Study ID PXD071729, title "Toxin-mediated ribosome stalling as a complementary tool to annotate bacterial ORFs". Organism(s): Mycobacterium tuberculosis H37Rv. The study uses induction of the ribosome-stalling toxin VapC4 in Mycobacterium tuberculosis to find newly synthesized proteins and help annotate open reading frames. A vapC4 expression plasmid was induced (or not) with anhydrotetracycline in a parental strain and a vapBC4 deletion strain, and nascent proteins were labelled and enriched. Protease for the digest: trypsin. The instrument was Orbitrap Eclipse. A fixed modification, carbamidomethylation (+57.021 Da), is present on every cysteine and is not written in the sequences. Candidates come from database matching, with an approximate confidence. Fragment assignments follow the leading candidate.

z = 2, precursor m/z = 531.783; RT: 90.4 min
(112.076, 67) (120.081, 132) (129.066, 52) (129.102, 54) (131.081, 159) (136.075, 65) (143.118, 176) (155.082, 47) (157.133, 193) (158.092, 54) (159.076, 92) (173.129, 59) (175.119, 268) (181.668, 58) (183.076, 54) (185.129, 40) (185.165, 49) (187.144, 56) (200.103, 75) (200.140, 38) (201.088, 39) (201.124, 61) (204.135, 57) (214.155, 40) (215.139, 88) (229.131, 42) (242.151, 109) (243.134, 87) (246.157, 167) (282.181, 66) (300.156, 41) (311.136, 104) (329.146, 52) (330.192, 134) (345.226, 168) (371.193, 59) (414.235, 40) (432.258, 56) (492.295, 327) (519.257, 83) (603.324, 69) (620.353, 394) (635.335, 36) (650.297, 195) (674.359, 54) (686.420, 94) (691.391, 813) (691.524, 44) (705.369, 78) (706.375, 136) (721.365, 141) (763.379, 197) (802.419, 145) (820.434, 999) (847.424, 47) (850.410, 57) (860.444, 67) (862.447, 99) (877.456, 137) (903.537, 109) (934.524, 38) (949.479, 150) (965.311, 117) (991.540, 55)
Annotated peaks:
  175.119 y1
  519.257 y4
  650.297 y5
  763.379 y6
  862.447 y7
  949.479 y8
  201.124 b2
  158.092 y1-NH3
  282.181 b3-H2O
  173.129 a2
Peptide matches: {"ISVLMTENR": 0.99}
Modifications: none
Calculated monoisotopic mass: 1061.5539 Da
Matched intensity: 16%
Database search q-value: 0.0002
Residues whose order the peaks leave open: T6-N8
Likely interfering peptide: AGIEAQFVAR, charge 2, m/z 531.29; its peaks: b2 129.066, b3 242.151, y2 246.157, y3 345.226, b4 371.193, y4 492.295, y5 620.353, y6 691.391, y7 820.434